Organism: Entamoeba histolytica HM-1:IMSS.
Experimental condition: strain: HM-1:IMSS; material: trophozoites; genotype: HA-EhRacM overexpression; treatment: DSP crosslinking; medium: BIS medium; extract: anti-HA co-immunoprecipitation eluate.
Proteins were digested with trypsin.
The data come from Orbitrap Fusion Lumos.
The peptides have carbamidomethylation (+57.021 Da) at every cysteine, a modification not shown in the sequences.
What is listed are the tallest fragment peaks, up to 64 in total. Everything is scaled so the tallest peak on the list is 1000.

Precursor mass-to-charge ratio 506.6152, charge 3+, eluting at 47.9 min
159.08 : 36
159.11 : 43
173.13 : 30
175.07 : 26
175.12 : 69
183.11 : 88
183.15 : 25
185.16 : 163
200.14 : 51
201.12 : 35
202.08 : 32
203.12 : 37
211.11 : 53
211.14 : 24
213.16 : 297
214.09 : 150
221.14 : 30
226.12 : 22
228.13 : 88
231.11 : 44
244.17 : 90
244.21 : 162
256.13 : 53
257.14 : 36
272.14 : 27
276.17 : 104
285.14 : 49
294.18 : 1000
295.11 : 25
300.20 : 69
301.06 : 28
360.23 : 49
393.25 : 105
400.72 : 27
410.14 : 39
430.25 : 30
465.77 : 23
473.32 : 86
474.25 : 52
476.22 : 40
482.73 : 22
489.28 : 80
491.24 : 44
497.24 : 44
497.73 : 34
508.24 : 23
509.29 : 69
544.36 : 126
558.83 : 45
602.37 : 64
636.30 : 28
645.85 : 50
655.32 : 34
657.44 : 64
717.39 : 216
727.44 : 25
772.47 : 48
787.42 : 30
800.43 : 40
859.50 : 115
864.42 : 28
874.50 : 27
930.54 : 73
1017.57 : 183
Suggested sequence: LNSSVSASDIAGLRK
Confidence in the match: 99%
Formula: C63H112N20O23 | Theoretical neutral mass: 1516.8209 Da | Precursor mass error: +1.9 ppm | Intensity explained: 22% | Cleavages seen: 9 of 14 | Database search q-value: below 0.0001 | Precursor neutral mass: 1516.824 Da | Residues the ladder does not order: L1-N2, G12-K15
Peak annotations:
159.08 : 36 = unknown
159.11 : 43 = unknown
173.13 : 30 = unknown
175.07 : 26 = unknown
175.12 : 69 = unknown
183.11 : 88 = unknown
183.15 : 25 = unknown
185.16 : 163 = unknown
200.14 : 51 = a2
201.12 : 35 = unknown
202.08 : 32 = unknown
203.12 : 37 = unknown
211.11 : 53 = b2-NH3
211.14 : 24 = unknown
213.16 : 297 = unknown
214.09 : 150 = unknown
221.14 : 30 = unknown
226.12 : 22 = unknown
228.13 : 88 = b2
231.11 : 44 = unknown
244.17 : 90 = unknown
244.21 : 162 = unknown
256.13 : 53 = unknown
257.14 : 36 = unknown
272.14 : 27 = unknown
276.17 : 104 = unknown
285.14 : 49 = unknown
294.18 : 1000 = unknown
295.11 : 25 = unknown
300.20 : 69 = unknown
301.06 : 28 = unknown
360.23 : 49 = unknown
393.25 : 105 = unknown
400.72 : 27 = unknown
410.14 : 39 = unknown
430.25 : 30 = y8++
465.77 : 23 = y9++
473.32 : 86 = y4
474.25 : 52 = unknown
476.22 : 40 = unknown
482.73 : 22 = unknown
489.28 : 80 = unknown
491.24 : 44 = unknown
497.24 : 44 = unknown
497.73 : 34 = unknown
508.24 : 23 = unknown
509.29 : 69 = y10++
544.36 : 126 = y5
558.83 : 45 = y11++
602.37 : 64 = unknown
636.30 : 28 = unknown
645.85 : 50 = y13++
655.32 : 34 = unknown
657.44 : 64 = y6
717.39 : 216 = unknown
727.44 : 25 = unknown
772.47 : 48 = y7
787.42 : 30 = unknown
800.43 : 40 = unknown
859.50 : 115 = y8
864.42 : 28 = unknown
874.50 : 27 = unknown
930.54 : 73 = y9
1017.57 : 183 = y10
Likely also present: FM[+15.9949]DLSINR, charge 2, m/z 506.25; its peaks: y1 (175.12), b2 (295.11), b3 (410.14), y4 (489.28), y5 (602.37), y6 (717.39), y7 (864.42)